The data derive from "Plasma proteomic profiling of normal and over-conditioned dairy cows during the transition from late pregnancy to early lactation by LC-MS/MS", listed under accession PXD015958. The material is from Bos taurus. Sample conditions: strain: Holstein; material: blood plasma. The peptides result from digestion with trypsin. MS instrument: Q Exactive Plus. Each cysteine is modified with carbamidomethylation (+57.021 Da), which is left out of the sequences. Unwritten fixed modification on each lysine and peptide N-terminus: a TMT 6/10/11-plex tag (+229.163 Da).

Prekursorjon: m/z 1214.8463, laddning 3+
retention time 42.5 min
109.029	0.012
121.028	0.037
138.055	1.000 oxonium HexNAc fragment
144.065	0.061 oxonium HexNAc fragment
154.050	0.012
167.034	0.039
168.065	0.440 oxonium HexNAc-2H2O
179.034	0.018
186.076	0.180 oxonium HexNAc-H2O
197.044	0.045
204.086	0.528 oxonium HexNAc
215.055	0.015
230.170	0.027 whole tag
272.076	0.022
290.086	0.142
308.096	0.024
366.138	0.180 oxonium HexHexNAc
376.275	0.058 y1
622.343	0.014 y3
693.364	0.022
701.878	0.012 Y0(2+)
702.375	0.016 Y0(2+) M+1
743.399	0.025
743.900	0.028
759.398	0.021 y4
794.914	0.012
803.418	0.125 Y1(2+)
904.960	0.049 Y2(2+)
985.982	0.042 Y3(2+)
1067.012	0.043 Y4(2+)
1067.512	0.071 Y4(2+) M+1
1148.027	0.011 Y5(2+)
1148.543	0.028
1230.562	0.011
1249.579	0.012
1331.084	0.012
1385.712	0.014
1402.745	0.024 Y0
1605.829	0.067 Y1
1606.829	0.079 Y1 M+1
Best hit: NATQHMDK plus an N-glycan near 2239 Da; its composition is open, taking the precursor as the M+1 isotope peak (90%)
Observed mass: 3641.517 Da